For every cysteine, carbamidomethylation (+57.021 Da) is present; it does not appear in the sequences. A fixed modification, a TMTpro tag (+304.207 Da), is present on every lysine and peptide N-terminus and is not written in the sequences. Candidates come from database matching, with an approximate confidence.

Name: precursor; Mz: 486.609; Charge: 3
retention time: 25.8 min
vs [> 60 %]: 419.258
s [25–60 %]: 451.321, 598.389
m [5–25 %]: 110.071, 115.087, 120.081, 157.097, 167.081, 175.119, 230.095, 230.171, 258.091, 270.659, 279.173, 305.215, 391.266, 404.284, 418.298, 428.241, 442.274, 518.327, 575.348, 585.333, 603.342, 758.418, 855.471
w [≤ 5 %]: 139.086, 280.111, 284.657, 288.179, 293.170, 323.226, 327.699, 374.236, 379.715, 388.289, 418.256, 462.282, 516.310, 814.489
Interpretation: NPSPCFK, 0.99
Modifications: only the fixed ones
Calculated monoisotopic mass: 1456.7994 Da
Intensity explained: 67%
Bond coverage: 6 of 6
Measured neutral mass: 1456.805 Da
Order not shown by the fragments: none
Peaks accounted for:
451.321: y1
598.389: y2
758.418: y3
379.715: y3(2+)
855.471: y4
428.241: y4(2+)
419.258: b1
516.310: b2
603.342: b3
585.333: b3-18
391.266: a1
575.348: a3
230.095: int. PC-28
258.091: int. PC
120.081: Imm-F
305.215: cleaved tag

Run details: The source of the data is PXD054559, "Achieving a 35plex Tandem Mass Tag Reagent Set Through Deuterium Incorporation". The biological source of the sample is Homo sapiens. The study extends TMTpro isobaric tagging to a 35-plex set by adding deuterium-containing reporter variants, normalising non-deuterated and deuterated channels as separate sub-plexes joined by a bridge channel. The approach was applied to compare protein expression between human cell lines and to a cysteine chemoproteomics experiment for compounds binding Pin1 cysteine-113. Conditions of this sample: material: cells. Digested with trypsin. The experiment used HCD for fragmentation.